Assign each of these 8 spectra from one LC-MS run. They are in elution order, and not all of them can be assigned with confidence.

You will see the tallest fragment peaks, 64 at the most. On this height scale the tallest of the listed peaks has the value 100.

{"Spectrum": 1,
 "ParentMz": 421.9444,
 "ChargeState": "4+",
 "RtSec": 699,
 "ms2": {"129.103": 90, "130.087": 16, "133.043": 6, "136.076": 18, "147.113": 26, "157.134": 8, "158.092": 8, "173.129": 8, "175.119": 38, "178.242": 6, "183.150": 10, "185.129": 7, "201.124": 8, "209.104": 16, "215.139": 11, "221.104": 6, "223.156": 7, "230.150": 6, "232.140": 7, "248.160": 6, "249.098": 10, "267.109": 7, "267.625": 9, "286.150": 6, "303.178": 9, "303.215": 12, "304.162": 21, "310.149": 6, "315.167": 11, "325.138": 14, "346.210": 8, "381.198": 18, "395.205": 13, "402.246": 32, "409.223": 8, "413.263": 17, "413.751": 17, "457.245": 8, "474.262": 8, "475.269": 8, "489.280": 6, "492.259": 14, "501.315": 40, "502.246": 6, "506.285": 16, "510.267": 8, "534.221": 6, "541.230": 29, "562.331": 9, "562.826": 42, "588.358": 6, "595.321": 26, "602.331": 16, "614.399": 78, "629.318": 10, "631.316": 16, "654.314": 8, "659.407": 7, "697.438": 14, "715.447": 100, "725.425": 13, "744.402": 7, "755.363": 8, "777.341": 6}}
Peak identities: y1 = 175.119, y2 = 304.162, y4 = 534.221, y6 = 777.341, y1-NH3 = 158.092, y2-H2O = 286.150, a2 = 201.124, Imm-Y = 136.076
First choice: VEHYLEHDKDDER (fair, 65%); else other (speculative, 35%)
Another precursor seems to contribute: KTLVVAGR (2+), giving b2 = 230.150, y2 = 232.140, y3 = 303.178, y4 = 402.246, y5 = 501.315, y6 = 614.399, y7 = 715.447

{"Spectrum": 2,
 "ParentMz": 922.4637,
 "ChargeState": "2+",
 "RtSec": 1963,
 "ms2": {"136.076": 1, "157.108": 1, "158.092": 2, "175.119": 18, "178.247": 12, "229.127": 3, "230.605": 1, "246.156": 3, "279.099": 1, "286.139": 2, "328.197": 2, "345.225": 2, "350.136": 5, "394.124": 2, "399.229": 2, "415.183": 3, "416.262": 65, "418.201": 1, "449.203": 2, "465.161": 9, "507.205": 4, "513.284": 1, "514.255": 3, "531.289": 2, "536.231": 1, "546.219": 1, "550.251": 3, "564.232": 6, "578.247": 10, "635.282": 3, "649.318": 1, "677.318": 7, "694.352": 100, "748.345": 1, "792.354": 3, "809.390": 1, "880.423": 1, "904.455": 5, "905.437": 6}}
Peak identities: -
First choice: unknown

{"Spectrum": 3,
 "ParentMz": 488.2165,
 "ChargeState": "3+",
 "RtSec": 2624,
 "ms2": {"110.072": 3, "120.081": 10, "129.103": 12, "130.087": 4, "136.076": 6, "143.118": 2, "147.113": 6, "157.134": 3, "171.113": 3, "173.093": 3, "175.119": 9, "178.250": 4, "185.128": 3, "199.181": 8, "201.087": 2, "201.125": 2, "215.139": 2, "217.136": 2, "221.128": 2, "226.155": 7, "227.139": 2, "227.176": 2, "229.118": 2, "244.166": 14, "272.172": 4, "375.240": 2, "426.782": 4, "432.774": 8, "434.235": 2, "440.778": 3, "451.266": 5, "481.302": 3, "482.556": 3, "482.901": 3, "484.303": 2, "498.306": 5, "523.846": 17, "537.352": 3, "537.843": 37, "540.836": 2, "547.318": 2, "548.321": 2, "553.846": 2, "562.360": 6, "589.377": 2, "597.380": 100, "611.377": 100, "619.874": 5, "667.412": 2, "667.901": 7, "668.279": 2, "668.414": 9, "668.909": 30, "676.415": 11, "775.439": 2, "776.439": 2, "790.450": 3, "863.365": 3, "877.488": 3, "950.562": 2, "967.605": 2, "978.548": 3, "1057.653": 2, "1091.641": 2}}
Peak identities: -
First choice: unidentified

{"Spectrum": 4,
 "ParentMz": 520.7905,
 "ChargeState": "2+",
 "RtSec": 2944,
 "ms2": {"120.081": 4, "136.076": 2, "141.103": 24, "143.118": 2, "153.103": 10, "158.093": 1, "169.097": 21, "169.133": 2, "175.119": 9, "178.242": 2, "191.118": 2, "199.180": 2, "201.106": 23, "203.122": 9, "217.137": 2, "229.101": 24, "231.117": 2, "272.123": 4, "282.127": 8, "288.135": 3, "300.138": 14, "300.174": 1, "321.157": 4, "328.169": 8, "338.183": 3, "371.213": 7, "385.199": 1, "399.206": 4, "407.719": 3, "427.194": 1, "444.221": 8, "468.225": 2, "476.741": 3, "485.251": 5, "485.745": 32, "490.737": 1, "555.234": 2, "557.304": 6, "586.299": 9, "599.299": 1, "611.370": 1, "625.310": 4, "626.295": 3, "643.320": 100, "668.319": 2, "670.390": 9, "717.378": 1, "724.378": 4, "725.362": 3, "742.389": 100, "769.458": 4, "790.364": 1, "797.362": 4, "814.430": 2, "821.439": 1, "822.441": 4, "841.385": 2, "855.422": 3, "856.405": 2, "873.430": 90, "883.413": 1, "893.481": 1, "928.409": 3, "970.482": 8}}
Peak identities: y1 = 175.119, y4 = 444.221, y5 = 557.304, y6 = 670.390, y7 = 769.458, b3 = 272.123, y1-NH3 = 158.093, y4-NH3 = 427.194
First choice: GDVVLLPGDR (good, 90%)
Another precursor seems to contribute: APMVGTFYR (2+), giving b2 = 169.097, b3 = 300.138, y2 = 338.183, b4 = 399.206, y3 = 485.251, y4 = 586.299, y5 = 643.320, y6 = 742.389, y7 = 873.430, y8 = 970.482

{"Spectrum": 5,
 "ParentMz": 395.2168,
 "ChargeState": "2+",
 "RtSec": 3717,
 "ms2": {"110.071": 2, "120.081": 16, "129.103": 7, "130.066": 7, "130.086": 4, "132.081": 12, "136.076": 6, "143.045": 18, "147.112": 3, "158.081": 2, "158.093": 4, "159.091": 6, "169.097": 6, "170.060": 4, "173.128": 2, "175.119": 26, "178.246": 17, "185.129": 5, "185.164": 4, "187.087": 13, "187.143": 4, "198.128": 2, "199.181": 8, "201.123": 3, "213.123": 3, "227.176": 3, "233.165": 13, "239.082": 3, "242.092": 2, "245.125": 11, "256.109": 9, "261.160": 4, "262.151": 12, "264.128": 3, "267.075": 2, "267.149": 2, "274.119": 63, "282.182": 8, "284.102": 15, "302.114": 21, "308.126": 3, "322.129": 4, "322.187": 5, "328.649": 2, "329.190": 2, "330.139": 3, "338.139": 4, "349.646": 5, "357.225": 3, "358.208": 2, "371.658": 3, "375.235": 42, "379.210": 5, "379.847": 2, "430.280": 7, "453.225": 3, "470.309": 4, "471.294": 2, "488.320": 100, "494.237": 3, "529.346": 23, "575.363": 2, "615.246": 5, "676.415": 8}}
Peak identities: -
First choice: unassigned

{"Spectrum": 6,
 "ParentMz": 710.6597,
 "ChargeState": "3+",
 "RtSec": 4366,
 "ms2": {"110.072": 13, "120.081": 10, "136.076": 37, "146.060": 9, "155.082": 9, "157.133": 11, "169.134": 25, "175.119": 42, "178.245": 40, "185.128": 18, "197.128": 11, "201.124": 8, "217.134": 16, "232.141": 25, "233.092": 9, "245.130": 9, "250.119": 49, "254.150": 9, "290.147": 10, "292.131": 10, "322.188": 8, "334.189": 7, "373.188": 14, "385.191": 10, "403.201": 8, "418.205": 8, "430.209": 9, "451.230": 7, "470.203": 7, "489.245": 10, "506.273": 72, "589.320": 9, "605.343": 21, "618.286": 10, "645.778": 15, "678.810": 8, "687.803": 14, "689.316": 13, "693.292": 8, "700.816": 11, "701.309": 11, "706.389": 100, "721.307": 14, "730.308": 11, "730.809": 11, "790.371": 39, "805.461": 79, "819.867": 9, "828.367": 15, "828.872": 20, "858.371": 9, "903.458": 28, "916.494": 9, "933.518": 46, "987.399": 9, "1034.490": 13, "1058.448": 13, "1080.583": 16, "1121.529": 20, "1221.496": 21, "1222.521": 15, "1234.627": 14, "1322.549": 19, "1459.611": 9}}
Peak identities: -
First choice: no reliable match
Some peaks fit a peptide that may have been co-isolated: IALSMITAAEADGR (2+), giving y1 = 175.119, b2 = 185.128, y2 = 232.141, y4 = 418.205, y6 = 618.286, y8 = 790.371, y9 = 903.458, y10 = 1034.490, y11 = 1121.529

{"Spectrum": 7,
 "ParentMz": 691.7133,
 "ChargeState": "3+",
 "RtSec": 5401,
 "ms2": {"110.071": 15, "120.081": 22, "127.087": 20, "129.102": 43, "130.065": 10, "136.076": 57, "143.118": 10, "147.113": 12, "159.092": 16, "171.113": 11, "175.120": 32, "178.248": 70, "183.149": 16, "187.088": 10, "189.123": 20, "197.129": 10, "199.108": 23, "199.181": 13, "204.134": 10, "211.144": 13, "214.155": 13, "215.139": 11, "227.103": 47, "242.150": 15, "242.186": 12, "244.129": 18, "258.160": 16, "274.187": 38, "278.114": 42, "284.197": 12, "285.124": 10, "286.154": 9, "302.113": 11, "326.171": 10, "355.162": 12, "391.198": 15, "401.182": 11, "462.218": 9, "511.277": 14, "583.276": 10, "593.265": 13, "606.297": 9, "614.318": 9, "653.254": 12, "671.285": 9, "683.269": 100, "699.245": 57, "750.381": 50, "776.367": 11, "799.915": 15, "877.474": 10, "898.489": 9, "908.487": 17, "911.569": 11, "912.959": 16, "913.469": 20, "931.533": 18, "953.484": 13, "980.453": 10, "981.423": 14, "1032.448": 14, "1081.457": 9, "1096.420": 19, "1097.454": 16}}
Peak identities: -
First choice: no reliable match

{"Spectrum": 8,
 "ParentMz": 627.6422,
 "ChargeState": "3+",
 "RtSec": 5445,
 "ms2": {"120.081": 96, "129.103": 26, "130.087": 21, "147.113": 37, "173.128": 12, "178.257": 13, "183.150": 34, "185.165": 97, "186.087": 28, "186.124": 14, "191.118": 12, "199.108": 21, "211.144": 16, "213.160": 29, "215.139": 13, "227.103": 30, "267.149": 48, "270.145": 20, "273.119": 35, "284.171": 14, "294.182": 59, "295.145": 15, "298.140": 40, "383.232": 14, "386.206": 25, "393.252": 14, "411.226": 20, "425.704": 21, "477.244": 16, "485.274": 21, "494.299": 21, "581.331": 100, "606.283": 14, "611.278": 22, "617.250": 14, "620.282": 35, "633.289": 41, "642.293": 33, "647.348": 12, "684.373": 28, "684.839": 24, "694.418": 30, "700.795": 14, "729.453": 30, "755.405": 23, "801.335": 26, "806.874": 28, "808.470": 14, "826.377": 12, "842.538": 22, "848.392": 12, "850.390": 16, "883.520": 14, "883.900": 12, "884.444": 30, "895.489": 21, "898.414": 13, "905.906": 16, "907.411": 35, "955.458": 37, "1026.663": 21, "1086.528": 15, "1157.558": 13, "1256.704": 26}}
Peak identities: -
First choice: unidentified

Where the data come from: Species of origin: Moorella thermoacetica ATCC 39073. Sample details: strain: ATCC 39073. Enzyme: trypsin. Recorded with HCD fragmentation (instrument: Orbitrap Fusion Lumos).